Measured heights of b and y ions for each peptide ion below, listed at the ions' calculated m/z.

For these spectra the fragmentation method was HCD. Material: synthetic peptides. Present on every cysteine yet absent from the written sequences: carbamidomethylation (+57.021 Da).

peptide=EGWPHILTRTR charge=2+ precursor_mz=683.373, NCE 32
175.119, 21 y1
276.167, 3 y2
373.151, 5 b3
432.268, 4 y3
448.775, 4 y7 2+
470.203, 3 b4
497.301, 100 y8 2+
533.315, 5 y4
590.341, 7 y9 2+
596.317, 4 b10 2+
607.262, 7 b5
618.852, 56 y10 2+
646.399, 10 y5
720.346, 5 b6
759.484, 8 y6
833.430, 3 b7
896.542, 6 y7
993.595, 10 y8
1090.579, 3 b9
1191.627, 4 b10

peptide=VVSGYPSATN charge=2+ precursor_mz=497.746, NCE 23
133.061, 63 y1
199.144, 87 b2
234.108, 36 y2
489.230, 100 y5
506.261, 33 b5
796.347, 75 y8
862.430, 30 b9

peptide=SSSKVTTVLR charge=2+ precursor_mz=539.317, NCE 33
175.071, 6 b2
175.119, 21 y1
288.203, 4 y2
387.271, 4 y3
390.198, 6 b4
408.769, 15 y7 2+
452.285, 16 y8 2+
488.319, 13 y4
489.267, 20 b5
495.801, 13 y9 2+
589.367, 96 y5
688.435, 100 y6
816.530, 18 y7
903.562, 20 y8

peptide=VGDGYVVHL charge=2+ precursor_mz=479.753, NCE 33
132.102, 3 y1
157.097, 27 b2
269.161, 100 y2
272.124, 8 b3
329.146, 2 b4
368.229, 33 y3
414.206, 1 b8 2+
467.298, 16 y4
492.209, 11 b5
591.277, 5 b6
630.361, 7 y5
687.382, 22 y6
802.409, 21 y7
859.431, 70 y8

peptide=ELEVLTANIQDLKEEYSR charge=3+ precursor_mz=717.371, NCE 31
175.119, 10 y1
243.134, 35 b2
262.151, 4 y2
372.177, 33 b3
471.245, 8 b4
554.257, 9 y4
584.286, 5 y9 2+
640.828, 11 y10 2+
683.299, 13 y5
685.377, 8 b6
697.849, 27 y11 2+
733.368, 51 y12 2+
783.892, 94 y13 2+
811.394, 12 y6
840.434, 100 y14 2+
889.968, 24 y15 2+
924.479, 10 y7
954.489, 26 y16 2+
1039.505, 11 y8
1167.564, 19 y9

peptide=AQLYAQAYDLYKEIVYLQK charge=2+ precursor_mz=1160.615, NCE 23
200.103, 36 b2
275.171, 77 y2
313.187, 44 b3
388.255, 50 y3
476.250, 26 b4
547.287, 45 b5
551.319, 100 y4
650.387, 42 y5
675.346, 40 b6
746.383, 36 b7
885.459, 28 b15 2+
892.514, 30 y7
909.446, 16 b8
966.991, 24 b16 2+
1004.525, 32 y16 2+
1020.609, 26 y8
1024.473, 47 b9
1061.067, 43 y17 2+
1087.562, 14 b18 2+
1125.096, 13 y18 2+
1137.557, 30 b10
1183.672, 33 y9
1296.756, 33 y10
1411.783, 15 y11

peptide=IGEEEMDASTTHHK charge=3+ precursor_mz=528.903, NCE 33
147.113, 12 y1
171.113, 31 b2
261.643, 1 y4 2+
284.172, 30 y2
300.155, 7 b3
312.167, 3 y5 2+
355.683, 7 y6 2+
391.201, 12 y7 2+
421.231, 14 y3
429.198, 3 b4
448.715, 9 y8 2+
514.235, 16 y9 2+
522.278, 16 y4
578.756, 17 y10 2+
623.326, 21 y5
643.278, 27 y11 2+
689.281, 2 b6
707.799, 14 y12 2+
710.358, 39 y6
736.310, 100 y13 2+
781.395, 32 y7
804.308, 7 b7
896.422, 43 y8
1027.463, 24 y9
1156.505, 10 y10
1285.548, 3 y11